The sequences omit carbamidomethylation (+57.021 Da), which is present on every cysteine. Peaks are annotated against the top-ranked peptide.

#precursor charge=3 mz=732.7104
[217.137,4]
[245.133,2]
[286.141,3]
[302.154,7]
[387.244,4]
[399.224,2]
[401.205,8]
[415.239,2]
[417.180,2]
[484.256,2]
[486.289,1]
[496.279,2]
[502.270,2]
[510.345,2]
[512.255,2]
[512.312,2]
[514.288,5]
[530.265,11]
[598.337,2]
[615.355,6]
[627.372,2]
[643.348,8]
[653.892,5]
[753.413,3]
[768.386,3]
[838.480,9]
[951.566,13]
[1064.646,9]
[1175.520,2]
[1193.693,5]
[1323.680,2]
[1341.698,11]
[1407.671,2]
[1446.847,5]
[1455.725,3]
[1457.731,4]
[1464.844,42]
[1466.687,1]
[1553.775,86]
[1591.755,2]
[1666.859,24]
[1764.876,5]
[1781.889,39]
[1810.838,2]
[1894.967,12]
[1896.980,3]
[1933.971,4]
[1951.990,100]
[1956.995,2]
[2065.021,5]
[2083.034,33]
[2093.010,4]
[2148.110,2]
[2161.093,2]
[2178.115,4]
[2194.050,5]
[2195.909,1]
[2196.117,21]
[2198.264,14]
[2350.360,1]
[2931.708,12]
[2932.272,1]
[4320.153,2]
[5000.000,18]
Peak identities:
| m/z | ion |
|---|---|
| 753.41 | y7 |
| 1341.70 | y13 |
| 1553.78 | y15 |
| 1666.86 | y16 |
| 1781.89 | y17 |
| 1894.97 | y18 |
| 1951.99 | y19 |
| 2083.03 | y20 |
| 245.13 | b2 |
| 302.15 | b3 |
| 415.24 | b4 |
| 530.27 | b5 |
| 643.35 | b6 |
| 1323.68 | y13-18 |
| 768.39 | y15-18^2 |
| 1933.97 | y19-18 |
| 2065.02 | y20-18 |
| 512.26 | b5-18 |
| 217.14 | a2 |
| 387.24 | a4 |
| 502.27 | a5 |
| 615.36 | a6 |
| 2196.12 | precursor |
| 286.14 | int GLD |
| 399.22 | int GLDL |
| 417.18 | int MGLD |
ID: LMGLDLPDGGHLSHGYATLTK (high, 90%)
Error: +2.2 ppm; Explained intensity: 66%; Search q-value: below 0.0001; Neutral mass: 2195.109 Da
Probable co-eluting peptide: GTIEIINDVHLIK/2 at m/z 732.93, with b4 401.21, y4 510.35, b5 514.29, b6 627.37, y7 838.48, y8 951.57, y9 1064.65, y10 1193.69

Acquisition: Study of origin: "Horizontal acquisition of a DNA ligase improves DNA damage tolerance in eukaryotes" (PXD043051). Material from Adineta vaga was analysed. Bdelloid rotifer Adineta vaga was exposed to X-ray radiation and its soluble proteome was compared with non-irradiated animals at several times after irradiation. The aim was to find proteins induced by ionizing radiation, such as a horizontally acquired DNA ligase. Conditions of this sample: material: whole animal soluble protein extract. Enzyme: trypsin. The mass spectrometer was timsTOF Pro.